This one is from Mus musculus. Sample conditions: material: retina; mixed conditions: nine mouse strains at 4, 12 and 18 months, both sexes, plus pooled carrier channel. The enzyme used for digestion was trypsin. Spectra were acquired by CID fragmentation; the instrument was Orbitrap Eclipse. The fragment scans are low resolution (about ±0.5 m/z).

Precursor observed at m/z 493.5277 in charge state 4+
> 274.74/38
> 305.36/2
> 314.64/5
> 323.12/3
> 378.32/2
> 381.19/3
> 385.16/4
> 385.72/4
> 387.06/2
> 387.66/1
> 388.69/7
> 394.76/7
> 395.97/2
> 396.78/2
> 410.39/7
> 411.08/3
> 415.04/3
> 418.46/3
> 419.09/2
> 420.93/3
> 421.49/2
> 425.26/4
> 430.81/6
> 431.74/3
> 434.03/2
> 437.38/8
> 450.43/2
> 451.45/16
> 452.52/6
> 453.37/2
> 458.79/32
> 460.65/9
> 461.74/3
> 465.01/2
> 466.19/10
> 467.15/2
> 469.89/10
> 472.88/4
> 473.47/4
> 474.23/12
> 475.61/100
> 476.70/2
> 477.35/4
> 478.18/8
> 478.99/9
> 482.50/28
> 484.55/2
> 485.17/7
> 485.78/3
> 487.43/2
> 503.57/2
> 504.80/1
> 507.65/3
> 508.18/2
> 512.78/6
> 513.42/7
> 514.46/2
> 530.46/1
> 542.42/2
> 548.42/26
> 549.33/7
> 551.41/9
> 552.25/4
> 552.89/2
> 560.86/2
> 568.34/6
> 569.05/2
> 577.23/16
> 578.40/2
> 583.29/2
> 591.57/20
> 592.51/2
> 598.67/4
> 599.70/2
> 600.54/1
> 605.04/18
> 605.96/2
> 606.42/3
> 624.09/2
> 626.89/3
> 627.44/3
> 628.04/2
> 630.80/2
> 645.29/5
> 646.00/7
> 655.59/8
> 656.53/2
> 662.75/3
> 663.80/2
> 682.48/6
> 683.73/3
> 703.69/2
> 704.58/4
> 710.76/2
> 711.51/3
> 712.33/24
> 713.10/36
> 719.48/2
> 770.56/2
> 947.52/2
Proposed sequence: (tmtpro)-FVMHQPHAGNPK(tmtpro)
Certainty: firm
Modified residues: a TMTpro tag on the N-terminus and a TMTpro tag on K12; Monoisotopic mass: 1970.0806 Da; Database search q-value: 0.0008; Peptide ends: one end was not made by the enzyme
Assigned peaks:
274.74 y2++
437.38 b9+++
451.45 y1
474.23 b5++ or y10+++
475.61 b10+++
548.42 y2
549.33 y2 iso1
551.41 b2
552.25 b2 iso1
577.23 y8++
591.57 b7++
655.59 b9++
682.48 b3
712.33 b10++